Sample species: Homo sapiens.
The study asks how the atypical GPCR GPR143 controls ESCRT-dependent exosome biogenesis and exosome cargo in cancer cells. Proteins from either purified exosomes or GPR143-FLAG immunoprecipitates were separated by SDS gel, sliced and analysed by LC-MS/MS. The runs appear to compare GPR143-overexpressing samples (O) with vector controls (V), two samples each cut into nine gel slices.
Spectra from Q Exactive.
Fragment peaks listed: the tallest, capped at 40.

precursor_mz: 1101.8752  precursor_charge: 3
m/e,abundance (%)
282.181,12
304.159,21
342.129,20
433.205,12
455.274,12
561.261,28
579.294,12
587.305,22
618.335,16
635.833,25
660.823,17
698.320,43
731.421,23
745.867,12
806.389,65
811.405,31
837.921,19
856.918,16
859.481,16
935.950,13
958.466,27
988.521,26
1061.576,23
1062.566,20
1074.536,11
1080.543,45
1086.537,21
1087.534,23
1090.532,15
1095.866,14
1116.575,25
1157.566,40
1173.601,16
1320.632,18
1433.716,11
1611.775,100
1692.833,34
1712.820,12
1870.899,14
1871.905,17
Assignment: RGIQYLQEQGM(ox)LGTTPEDIAQFLHQEER, confident, 99%
Formula: C142H223N41O48S
Intensity explained: 91%
Backbone bonds with an ion: 21 of 27
Protein match: Brefeldin A-inhibited guanine nucleotide-exchange protein 1 (ARFGEF1, Q9Y6D6)
Observed mass: 3302.604 Da
Ion assignments:
304.159	y2
342.129	internal PED
433.205	y3
455.274	b4
561.261	y4
579.294	y9++
587.305	b10++
618.335	b5
635.833	y10++
660.823	b11++
698.320	y5
731.421	b6
745.867	b13++
806.389	y13++
811.405	y6
837.921	b15-H2O++
856.918	y14++
859.481	b7
935.950	y16++
958.466	y7
988.521	b8
1080.543	parent-CH4SO+++
1086.537	y8
1087.534	y8 13C
1095.866	parent-H2O+++
1116.575	b9
1157.566	y9
1173.601	b10
1320.632	b11
1433.716	b12
1611.775	y13
1692.833	b15
1712.820	y14
1870.899	y16
1871.905	y16 13C